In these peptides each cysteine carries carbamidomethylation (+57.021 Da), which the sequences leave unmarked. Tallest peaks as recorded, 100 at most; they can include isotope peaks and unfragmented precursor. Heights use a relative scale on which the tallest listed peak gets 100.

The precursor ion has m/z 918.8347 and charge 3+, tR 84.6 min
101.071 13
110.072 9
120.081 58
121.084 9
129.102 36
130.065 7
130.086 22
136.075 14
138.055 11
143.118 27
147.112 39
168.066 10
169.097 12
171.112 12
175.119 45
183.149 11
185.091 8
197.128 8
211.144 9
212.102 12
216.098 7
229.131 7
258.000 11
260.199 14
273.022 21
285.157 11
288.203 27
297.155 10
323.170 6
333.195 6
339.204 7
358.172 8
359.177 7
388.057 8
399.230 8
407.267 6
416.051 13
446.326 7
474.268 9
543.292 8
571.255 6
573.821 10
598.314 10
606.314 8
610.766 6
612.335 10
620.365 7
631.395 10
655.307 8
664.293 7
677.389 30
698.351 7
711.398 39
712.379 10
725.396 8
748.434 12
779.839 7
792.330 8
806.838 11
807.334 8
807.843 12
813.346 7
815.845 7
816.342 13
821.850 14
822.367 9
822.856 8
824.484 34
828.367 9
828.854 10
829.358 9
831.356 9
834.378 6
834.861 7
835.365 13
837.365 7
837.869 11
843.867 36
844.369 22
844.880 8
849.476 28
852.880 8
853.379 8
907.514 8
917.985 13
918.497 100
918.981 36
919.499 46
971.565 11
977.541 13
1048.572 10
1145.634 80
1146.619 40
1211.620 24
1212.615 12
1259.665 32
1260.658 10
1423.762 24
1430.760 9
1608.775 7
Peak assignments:
imm. Q	101.071
imm. F	120.081
imm. F iso1	121.084
y1-H2O	129.102
y1-NH3	130.086
y1	147.112
b2	197.128
y2	260.199
internal GIN	285.157
internal PAQ	297.155
b4	339.204
internal QTAG	358.172
y3	407.267
internal NVFL	474.268
b7	598.314
y5	620.365
y6	677.389
b8	711.398
y7	748.434
b9	824.484
y8	849.476
b10-H2O	907.514
precursor(3+)	918.497
y9	977.541
y10	1048.572
y11	1145.634
b13	1211.620
b13 iso1	1212.615
y12	1259.665
y12 iso1	1260.658
Best candidate: VPAATSAIITNDGIGINPAQTAGNVFLK picked at isotope +1
P(correct): 90%
Other candidates: none in contention
Mods: none; Calculated mass: 2752.4759 Da; Matched intensity: 45%; Cleavages seen: 17 of 27; From protein: Ubiquitin-fold modifier 1 (UFM1, P61960); Location: 42-69; Taxon: Homo sapiens; Precursor neutral mass: 2753.482 Da (M+1 peak); Residues whose order the peaks leave open: V1-P2, T5-A7, T10-G13, I14-I16, N24-V25

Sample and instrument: The sample comes from Homo sapiens. Recorded for this sample: material: liver tissue; method: LC-MS/MS, Q Exactive HF. Enzyme: trypsin. Dissociation method: HCD.